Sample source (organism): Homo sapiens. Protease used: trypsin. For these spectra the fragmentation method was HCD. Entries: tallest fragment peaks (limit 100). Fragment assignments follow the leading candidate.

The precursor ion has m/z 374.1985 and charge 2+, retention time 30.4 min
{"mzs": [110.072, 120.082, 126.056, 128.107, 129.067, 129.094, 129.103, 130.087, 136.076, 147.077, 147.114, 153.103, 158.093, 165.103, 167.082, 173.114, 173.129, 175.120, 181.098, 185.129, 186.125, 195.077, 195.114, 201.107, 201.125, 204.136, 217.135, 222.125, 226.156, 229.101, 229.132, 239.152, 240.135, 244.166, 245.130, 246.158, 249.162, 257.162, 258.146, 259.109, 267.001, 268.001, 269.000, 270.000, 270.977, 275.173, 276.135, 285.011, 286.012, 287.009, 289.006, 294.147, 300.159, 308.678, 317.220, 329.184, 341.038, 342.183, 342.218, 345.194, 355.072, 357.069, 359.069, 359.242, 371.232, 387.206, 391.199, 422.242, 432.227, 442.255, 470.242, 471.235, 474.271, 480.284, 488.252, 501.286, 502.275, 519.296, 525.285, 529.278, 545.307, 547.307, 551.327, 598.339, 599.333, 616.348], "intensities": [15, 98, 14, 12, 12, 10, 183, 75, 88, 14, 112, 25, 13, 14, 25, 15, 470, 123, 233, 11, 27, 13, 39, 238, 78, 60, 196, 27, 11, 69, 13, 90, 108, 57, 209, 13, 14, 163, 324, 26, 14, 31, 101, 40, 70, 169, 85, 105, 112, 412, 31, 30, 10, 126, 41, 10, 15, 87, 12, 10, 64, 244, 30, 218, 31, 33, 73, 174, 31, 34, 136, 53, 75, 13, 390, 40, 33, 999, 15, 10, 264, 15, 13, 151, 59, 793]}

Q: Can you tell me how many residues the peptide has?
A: Number of residues: 6.

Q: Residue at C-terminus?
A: Lysine (K).

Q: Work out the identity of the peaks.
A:
m/z 147.114: y1+
m/z 275.173: y2+
m/z 422.242: y3+
m/z 519.296: y4+
m/z 616.348: y5+
m/z 308.678: y5++
m/z 229.101: b2+
m/z 129.103: y1-H2O+
m/z 130.087: y1-NH3+
m/z 257.162: y2-H2O+
m/z 258.146: y2-NH3+
m/z 501.286: y4-H2O+
m/z 201.107: a2+
m/z 342.183: int PPF
m/z 470.242: int PPFQ
m/z 120.082: imm F

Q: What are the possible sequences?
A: MPPFQK
Estimated confidence: 0.99

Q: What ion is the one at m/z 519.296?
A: m/z 519.296 is labelled y4+, which refers to the last 4 residues (PFQK), charge 1+.

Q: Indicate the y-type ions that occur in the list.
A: y1, y2, y3, y4 and y5.

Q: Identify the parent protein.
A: Chorion-specific transcription factor GCMb (GCM2, O75603), residues 255 to 260.

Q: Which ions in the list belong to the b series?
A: b2.